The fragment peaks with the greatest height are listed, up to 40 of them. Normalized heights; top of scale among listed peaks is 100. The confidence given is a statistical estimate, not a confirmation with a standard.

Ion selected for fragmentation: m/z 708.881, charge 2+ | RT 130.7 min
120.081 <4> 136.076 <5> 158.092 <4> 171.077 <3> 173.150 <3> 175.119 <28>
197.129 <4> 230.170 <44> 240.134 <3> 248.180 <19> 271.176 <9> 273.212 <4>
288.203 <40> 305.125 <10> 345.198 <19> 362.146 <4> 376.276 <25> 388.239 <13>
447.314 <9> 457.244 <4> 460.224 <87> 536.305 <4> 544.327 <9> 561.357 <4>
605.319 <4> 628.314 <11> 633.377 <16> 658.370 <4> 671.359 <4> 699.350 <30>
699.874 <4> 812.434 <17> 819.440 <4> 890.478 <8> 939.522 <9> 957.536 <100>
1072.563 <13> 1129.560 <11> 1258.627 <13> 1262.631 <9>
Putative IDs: {"(+229.16)-DDPAAITSEIR": "almost certain"}
PTMs: a TMT 6/10/11-plex tag on the N-terminus; Calculated mass: 1415.7459 Da; Share of listed intensity explained: 71%; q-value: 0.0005; From protein: E3 UFM1-protein ligase 1 (UFL1, O94874); Position in protein: 598-608; Species: Homo sapiens; Cleavage: one end was not made by the enzyme; Order taken from the database: P3-A4, T7-E9
Peaks accounted for:
* 175.12 = y1 +R
* 288.20 = y2 +I
* 605.32 = y5 +TSE
* 957.54 = y9
* 1072.56 = y10 +D
* 345.20 = b1 +(+229.16)-D
* 460.22 = b2 +D
* 628.31 = b4 +PA
* 699.35 = b5 +A
* 812.43 = b6 +I
* 1129.56 = b9 +TSE
* 158.09 = y1-NH3
* 271.18 = y2-NH3
* 939.52 = y9-H2O
* 671.36 = a5
* 699.87 = p-H2O++
* 240.13 = internal PAA
* 230.17 = cleaved tag

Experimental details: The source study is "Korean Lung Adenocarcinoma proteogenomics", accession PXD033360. The sample was obtained from Homo sapiens. Sample conditions: material: lung tissue; clinical group: never-smoker lung adenocarcinoma without EGFR or ALK alteration; extract: tryptic peptides, high-pH reversed-phase fraction, global proteome; fraction: 8. For digestion, trypsin was used. Spectra from Q Exactive, fragmentation method HCD.